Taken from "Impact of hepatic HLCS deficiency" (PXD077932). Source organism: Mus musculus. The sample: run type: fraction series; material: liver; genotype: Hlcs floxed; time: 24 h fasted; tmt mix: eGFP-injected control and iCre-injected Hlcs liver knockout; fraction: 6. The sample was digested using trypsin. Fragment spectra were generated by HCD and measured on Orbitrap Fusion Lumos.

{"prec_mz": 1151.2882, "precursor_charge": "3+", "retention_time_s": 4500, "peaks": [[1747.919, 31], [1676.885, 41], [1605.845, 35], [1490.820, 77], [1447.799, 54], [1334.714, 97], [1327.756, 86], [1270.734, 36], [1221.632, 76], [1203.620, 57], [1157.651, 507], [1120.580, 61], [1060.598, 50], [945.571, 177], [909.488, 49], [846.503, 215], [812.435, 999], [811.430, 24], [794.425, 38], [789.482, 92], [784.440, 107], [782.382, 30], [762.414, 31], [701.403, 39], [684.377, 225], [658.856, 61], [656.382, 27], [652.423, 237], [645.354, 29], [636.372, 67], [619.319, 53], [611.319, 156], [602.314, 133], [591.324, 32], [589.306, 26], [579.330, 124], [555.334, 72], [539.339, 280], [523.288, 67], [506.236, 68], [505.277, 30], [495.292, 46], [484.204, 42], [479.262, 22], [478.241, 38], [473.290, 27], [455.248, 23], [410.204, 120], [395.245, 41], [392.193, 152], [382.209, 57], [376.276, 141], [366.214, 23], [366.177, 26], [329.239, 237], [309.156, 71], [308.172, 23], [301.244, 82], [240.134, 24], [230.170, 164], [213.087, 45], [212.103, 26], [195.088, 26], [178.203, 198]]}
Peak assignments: 376.28 y1; 539.34 y2; 652.42 y3; 789.48 y4; 395.25 y4^2; 846.50 y5; 945.57 y6; 473.29 y6^2; 1060.60 y7; 1157.65 y8; 579.33 y8^2; 1270.73 y9; 1327.76 y10; 1490.82 y11; 1605.85 y12; 1676.89 y13; 1747.92 y14; 329.24 b1; 555.33 b3; 684.38 b4; 812.44 b5; 909.49 b6; 1120.58 b8; 1221.63 b9; 1334.71 b10; 1447.80 b11; 794.43 b5-H2O; 1203.62 b9-H2O; 301.24 a1; 656.38 a4; 784.44 a5; 195.09 int(GH); 212.10 int(PN); 213.09 int(PD); 308.17 int(GHL); 309.16 int(PPN); 410.20 int(PPNT); 484.20 int(PEEQ); 506.24 int(PDVGH); 523.29 int(PPNTL); 619.32 int(PDVGHL); 636.37 int(PPNTLI); 230.17 intact tag
Top hit: (tmt)-VPEEQPPNTLIGSLAADYGLPDVGHLYK(tmt)
Conf.: 99%
Modified residues: a TMT 6/10/11-plex tag on the N-terminus and a TMT 6/10/11-plex tag on K28
Molecular formula: C152[13C]8H249N35[15N]2O47
Backbone bonds with an ion: 23 of 27
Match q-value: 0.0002
Protein match: Protocadherin 1 (Pcdh1, Q8CFX3)
Residues: 42-69